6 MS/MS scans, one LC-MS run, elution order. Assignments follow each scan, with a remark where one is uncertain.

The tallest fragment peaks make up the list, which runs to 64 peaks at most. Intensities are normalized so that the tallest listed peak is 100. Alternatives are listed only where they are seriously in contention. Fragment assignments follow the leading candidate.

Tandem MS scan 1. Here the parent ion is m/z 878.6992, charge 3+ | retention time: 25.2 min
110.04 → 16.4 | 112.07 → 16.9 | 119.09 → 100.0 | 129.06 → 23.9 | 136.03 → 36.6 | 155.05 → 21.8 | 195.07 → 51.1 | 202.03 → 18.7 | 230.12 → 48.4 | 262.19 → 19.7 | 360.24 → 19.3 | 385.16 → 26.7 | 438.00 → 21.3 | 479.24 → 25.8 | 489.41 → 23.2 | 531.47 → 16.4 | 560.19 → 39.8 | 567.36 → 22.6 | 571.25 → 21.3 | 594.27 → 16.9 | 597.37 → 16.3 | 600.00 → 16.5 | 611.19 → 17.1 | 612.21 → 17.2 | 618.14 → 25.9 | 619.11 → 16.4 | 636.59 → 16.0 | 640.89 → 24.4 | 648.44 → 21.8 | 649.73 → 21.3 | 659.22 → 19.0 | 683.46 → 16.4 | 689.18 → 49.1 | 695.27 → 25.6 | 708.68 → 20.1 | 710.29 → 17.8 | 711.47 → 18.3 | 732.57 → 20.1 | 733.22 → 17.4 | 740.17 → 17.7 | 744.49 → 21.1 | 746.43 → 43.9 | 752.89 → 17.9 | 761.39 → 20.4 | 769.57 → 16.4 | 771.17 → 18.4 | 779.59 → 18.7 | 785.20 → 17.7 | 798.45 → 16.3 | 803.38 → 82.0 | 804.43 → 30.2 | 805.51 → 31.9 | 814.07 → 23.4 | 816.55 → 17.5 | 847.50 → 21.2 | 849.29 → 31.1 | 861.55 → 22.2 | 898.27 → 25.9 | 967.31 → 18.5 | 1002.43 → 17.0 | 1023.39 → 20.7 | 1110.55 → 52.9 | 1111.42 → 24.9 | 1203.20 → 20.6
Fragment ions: 110.04 -> Imm-H | 136.03 -> Imm-Y | 230.12 -> b2+ | 360.24 -> y3+ | 489.41 -> y4+ or b9++ | 560.19 -> y5+ | 597.37 -> b11++ or b6-NH3+ | 689.18 -> y6+ | 711.47 -> b7+ | 746.43 -> y7+ | 803.38 -> y8+ | 804.43 -> y8+ isotope | 898.27 -> y17++ | 1023.39 -> y10+ | 1110.55 -> y11+ | 1111.42 -> y11+ isotope | 1203.20 -> y23++
Peptide: TQPGTEPEHDTDTDSGYGGEAEQGR - 0.99
Chemical formula: C105H156N32O48 | Calculated mass: 2633.0750 Da | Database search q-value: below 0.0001 | Species: Mus musculus

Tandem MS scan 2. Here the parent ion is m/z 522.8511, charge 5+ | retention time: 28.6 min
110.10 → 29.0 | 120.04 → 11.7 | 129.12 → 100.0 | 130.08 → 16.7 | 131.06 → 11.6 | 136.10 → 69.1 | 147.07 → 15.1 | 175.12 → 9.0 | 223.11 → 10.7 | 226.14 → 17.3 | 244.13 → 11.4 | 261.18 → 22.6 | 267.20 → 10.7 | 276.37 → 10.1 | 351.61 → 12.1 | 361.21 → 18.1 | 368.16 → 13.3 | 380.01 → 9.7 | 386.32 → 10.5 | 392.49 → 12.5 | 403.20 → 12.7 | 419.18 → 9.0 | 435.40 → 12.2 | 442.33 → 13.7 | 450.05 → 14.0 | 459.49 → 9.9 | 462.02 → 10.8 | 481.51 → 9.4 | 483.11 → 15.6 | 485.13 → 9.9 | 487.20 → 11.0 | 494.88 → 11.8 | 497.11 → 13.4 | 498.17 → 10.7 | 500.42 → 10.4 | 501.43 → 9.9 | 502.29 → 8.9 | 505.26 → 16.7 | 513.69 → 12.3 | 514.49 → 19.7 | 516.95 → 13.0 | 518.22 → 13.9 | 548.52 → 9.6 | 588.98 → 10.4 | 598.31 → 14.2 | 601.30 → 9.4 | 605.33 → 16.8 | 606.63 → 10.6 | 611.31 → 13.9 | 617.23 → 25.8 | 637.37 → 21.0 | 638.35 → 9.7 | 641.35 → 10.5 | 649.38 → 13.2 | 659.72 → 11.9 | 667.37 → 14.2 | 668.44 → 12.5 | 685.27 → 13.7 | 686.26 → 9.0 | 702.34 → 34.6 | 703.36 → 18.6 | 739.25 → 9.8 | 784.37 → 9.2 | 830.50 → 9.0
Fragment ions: 110.10 -> Imm-H | 120.04 -> Imm-F | 129.12 -> y1-H2O+ | 136.10 -> Imm-Y | 147.07 -> y1+ | 244.13 -> y2-NH3+ | 261.18 -> y2+ | 368.16 -> b3+ | 497.11 -> b4+ | 518.22 -> y5+ | 598.31 -> b5+ | 601.30 -> y12++ | 605.33 -> y6+ | 641.35 -> b11++ | 685.27 -> b6+ | 702.34 -> y7+ | 703.36 -> y7+ isotope | 830.50 -> y8+
Peptide: MVHETSYSAQFKGEANKPSAADNK - 0.99
Chemical formula: C111H172N32O39S | Calculated mass: 2609.2180 Da | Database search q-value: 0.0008 | Species: Mus musculus

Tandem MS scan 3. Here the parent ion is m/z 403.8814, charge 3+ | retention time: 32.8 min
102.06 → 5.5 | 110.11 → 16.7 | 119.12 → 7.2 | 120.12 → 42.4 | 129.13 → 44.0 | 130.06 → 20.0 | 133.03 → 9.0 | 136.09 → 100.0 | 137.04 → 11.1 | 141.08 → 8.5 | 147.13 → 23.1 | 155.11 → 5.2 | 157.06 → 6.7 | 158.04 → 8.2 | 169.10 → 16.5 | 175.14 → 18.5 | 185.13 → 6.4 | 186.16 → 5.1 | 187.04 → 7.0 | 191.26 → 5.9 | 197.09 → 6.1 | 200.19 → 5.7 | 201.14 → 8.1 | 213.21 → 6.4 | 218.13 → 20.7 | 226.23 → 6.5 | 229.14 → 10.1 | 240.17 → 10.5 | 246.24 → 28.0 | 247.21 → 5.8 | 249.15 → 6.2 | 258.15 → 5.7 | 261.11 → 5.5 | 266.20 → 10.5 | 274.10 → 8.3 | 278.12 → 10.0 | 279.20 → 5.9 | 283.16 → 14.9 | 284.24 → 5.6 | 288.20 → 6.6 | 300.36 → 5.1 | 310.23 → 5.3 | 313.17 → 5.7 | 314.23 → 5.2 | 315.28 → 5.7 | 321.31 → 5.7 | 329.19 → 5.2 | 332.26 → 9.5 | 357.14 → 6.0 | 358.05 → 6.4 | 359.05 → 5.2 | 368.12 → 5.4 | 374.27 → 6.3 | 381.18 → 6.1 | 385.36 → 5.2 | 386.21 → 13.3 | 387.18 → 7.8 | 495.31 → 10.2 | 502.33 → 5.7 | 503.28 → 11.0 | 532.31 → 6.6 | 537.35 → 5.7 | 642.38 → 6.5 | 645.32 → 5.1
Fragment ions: 120.12 -> Imm-F | 129.13 -> y1-H2O+ | 147.13 -> y1+ | 201.14 -> y2-NH3+ | 218.13 -> y2+ | 229.14 -> a2+ | 240.17 -> b2-NH3+ | 283.16 -> y5++ | 385.36 -> b3+ | 645.32 -> b5+
Peptide: QQKM(+15.99)LEAFAK - 0.75

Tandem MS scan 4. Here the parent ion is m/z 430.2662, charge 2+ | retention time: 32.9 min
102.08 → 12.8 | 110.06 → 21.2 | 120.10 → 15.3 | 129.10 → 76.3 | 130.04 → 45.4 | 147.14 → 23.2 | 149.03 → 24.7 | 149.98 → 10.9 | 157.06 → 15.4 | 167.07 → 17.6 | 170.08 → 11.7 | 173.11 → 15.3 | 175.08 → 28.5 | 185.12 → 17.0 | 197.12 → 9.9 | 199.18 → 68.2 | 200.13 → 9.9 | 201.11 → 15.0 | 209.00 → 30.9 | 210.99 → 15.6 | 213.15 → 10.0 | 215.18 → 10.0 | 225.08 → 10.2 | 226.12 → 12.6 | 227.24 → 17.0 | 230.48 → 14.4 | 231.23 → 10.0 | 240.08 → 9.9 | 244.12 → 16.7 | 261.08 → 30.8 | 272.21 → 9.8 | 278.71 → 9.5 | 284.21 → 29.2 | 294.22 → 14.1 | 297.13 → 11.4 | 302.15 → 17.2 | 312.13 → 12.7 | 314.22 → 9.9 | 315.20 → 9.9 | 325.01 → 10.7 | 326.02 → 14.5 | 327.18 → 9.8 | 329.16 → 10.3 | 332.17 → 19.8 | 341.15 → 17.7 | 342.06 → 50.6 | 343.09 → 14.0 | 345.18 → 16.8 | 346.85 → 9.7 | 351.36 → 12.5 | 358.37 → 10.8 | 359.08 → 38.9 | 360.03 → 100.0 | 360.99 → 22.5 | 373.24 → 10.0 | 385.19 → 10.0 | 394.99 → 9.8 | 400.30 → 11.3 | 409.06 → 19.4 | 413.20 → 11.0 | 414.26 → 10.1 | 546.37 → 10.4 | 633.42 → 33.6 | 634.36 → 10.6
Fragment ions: 129.10 -> y1-H2O+ | 147.14 -> y1+ | 199.18 -> a2+ | 227.24 -> b2+ | 244.12 -> y2-NH3+ | 261.08 -> y2+ | 314.22 -> b3+ | 332.17 -> y3+ | 546.37 -> y5+ | 633.42 -> y6+ | 634.36 -> y6+ isotope
Peptide: IISTLANK - 0.99
Chemical formula: C38H70N10O12 | Calculated mass: 858.5175 Da | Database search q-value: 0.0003 | Species: Mus musculus

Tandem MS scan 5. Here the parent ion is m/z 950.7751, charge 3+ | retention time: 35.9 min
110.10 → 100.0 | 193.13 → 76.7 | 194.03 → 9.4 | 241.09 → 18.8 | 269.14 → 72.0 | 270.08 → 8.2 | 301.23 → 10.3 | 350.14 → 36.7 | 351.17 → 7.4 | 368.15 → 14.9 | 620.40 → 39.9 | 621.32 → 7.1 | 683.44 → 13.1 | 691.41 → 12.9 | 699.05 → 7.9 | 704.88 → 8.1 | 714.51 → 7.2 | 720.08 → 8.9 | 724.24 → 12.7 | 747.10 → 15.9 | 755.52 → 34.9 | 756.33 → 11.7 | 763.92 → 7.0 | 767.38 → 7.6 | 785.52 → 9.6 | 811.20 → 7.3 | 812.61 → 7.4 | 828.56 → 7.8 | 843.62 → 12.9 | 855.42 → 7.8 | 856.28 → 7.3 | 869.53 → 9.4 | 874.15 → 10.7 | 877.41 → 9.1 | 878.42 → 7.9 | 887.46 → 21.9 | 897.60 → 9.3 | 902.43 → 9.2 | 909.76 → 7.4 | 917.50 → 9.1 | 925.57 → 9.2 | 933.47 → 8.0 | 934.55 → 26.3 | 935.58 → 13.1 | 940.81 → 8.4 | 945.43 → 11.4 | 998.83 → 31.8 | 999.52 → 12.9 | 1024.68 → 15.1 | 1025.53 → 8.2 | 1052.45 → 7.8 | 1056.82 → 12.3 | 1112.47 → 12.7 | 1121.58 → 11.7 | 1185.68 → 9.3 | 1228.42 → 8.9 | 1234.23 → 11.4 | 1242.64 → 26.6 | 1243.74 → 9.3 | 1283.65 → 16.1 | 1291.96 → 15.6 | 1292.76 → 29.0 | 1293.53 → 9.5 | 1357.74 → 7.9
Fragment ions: 110.10 -> Imm-H | 241.09 -> a2+ | 269.14 -> b2+ | 301.23 -> y3+ | 350.14 -> b3-H2O+ | 351.17 -> b3-H2O+ isotope | 368.15 -> b3+ | 620.40 -> y5+ | 621.32 -> y5+ isotope | 755.52 -> y12++ | 828.56 -> y20+++ | 877.41 -> y7+ or y14++ | 902.43 -> b22+++ | 998.83 -> y16++ | 1024.68 -> y8+ | 1025.53 -> y8+ isotope | 1291.96 -> y21++
Peptide: HMVNEEDENQDRETVFKEYRPGK - 0.90
Chemical formula: C120H184N36O43S | Calculated mass: 2849.3039 Da | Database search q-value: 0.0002 | Species: Mus musculus

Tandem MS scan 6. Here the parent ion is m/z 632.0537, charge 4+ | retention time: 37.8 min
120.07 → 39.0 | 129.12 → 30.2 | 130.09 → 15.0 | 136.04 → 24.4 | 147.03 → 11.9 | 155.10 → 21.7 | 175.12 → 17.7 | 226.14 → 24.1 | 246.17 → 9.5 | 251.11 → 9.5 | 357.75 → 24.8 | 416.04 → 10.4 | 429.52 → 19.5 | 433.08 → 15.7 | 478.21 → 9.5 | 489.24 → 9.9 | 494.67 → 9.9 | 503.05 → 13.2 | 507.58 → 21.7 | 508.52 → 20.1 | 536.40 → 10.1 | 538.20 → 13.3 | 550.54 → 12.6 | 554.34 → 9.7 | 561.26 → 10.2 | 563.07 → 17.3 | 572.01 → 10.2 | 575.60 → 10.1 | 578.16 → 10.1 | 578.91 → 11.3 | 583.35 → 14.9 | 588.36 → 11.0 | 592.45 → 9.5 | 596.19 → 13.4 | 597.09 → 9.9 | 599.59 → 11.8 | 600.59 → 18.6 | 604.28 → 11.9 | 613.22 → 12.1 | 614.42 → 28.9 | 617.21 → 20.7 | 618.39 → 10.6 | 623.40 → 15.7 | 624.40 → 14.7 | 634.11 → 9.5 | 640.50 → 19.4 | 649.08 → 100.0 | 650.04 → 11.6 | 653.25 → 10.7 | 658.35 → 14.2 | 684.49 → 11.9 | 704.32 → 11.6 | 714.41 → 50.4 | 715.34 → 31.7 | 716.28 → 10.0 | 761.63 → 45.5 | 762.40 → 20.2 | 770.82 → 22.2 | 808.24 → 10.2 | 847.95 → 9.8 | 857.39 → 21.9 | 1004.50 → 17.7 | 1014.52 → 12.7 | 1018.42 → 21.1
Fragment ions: 120.07 -> Imm-F | 175.12 -> y1+ | 357.75 -> y7++ | 478.21 -> b5+ | 489.24 -> y4+ | 604.28 -> a7+ | 617.21 -> y6+ | 618.39 -> y6+ isotope | 649.08 -> y13++ | 684.49 -> y14++ | 714.41 -> y7+ | 761.63 -> y16++ | 857.39 -> b10+ | 1004.50 -> b11+ | 1014.52 -> y10+
Peptide: GEHGPPGPAGFPGAPGQNGEPGAKGER - 0.99
Chemical formula: C108H161N35O36 | Calculated mass: 2524.1843 Da | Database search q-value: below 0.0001 | Species: Mus musculus

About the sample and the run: The sample is from Mus musculus. The study asks how the C-terminal domain of the transcriptional coactivator PGC-1α binds RNA and assembles protein complexes in muscle cells. Recombinant His-tagged PGC-1α CTD was used to pull down interacting proteins from C2C12 myotube nuclear extracts, with or without RNase treatment, against no-bait controls; TMT proteomics was also performed. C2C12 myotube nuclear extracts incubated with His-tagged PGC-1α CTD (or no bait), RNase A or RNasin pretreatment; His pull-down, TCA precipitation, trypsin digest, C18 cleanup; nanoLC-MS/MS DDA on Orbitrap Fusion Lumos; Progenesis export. The enzyme used for digestion was trypsin. Low-resolution MS/MS; allow 0.5 m/z on fragment masses.